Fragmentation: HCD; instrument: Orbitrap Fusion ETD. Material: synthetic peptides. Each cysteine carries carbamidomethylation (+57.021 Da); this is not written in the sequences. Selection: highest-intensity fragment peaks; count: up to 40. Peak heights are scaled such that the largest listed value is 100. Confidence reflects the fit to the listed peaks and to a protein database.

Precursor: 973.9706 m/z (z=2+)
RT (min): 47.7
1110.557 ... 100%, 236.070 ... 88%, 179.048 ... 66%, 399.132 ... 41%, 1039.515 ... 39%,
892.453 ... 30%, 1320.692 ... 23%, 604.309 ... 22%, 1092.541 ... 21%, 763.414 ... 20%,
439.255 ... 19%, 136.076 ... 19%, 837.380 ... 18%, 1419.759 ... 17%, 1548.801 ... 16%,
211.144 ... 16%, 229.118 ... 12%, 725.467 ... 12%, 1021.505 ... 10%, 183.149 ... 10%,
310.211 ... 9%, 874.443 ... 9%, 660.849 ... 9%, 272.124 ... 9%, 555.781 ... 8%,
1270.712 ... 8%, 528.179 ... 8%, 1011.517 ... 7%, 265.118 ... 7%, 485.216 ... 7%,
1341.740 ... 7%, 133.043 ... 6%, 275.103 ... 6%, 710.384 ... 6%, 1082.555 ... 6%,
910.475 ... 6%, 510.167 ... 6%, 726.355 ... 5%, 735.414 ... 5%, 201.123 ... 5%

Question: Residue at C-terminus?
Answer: Cysteine, written C.

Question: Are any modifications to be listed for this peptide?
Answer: No, there is none to report.

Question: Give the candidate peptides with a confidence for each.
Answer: EAAIQLHEFAPLVEYGC
Confidence: very high

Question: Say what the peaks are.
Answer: 133.043 C(cam) immonium, 136.076 Y immonium, 179.048 y1+, 183.149 int PL-CO, 201.123 int VE-CO, 211.144 int PL, 229.118 int VE, 236.070 y2+, 272.124 b3+, 310.211 int PLV, 399.132 y3+, 439.255 int PLVE, 485.216 int HEFA, 510.167 y4-H2O+, 528.179 y4+, 555.781 b10++, 604.309 b11++, 660.849 b12++, 710.384 b13++, 735.414 a7+, 763.414 b7+, 837.380 y7+, 874.443 b8-H2O+, 892.453 b8+, 1011.517 a9+, 1021.505 b9-H2O+, 1039.515 b9+, 1082.555 a10+, 1092.541 b10-H2O+, 1110.557 b10+, 1320.692 b12+, 1419.759 b13+, 1548.801 b14+

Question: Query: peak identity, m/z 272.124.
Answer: m/z 272.124 is identified as b3+, representing the first 3 residues (EAA), charge 1+.

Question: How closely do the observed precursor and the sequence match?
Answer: The m/z should be 973.9695 in theory, so the error is +1.2 ppm.

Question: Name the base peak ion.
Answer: m/z 1110.557 is due to b10+, that is, the first 10 residues (EAAIQLHEFA), charge 1+.